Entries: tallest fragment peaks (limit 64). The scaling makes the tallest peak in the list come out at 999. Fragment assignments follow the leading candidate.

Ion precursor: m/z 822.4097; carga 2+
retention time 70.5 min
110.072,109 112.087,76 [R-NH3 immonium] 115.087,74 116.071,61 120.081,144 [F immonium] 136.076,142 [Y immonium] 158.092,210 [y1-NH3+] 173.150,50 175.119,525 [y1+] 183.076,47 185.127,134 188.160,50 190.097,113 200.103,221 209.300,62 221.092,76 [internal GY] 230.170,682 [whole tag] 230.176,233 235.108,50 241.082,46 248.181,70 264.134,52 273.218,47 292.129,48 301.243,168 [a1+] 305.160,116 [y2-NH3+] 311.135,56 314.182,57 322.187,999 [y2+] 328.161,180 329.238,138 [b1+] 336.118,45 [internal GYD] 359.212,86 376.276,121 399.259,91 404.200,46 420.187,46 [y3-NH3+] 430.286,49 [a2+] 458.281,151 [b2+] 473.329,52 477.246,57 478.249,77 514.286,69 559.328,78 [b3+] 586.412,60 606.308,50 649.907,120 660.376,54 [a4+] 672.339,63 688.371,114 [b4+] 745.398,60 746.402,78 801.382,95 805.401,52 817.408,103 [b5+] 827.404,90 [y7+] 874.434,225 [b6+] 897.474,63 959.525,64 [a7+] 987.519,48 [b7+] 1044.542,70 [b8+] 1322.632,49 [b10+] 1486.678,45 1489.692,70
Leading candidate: [TMT6plex]-VETEEGIGYDFR
Match confidence: near certain, 99%
Theoretical neutral mass: 1642.8042 Da | Error: +0.4 ppm | Intensity explained: 59% | Bonds covered: 10 of 11 | Organism: Homo sapiens | Neutral mass: 1642.805 Da

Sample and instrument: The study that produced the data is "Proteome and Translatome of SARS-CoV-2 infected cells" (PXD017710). The biological material was derived from Homo sapiens. Experimental condition: run type: fraction series; material: cells; fraction: 1. The protein sample was treated with trypsin for digestion. Run on Q Exactive HF, fragmented with HCD.